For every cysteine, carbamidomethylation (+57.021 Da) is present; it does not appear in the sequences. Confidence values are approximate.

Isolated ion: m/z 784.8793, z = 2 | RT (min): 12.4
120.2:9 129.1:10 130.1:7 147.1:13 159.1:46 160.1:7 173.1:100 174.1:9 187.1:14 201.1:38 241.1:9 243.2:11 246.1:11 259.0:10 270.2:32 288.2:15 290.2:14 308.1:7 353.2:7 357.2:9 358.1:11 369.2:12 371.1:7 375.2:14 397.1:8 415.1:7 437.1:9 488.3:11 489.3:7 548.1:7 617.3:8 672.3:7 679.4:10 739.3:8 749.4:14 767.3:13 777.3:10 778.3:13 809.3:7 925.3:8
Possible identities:
#1 SISVEEFCEIEVK (confidence 99%)
Calculated mass: 1567.7440 Da | Precursor mass error: +0.0 ppm | Explained intensity: 53% | Backbone bonds with an ion: 8 of 12 | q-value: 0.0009
Ions assigned:
mz,ion
173.1,a2
201.1,b2
270.2,b3-H2O
288.2,b3
375.2,y3
147.1,y1
369.2,b4-H2O
246.1,y2
358.1,y3-NH3
488.3,y4
129.1,y1-H2O
777.3,y6
357.2,y3-H2O
120.2,imm(F)
617.3,y5

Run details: The sample was digested using trypsin. The instrument was Orbitrap Fusion Lumos. Expect fragment mass errors of up to 0.5 m/z.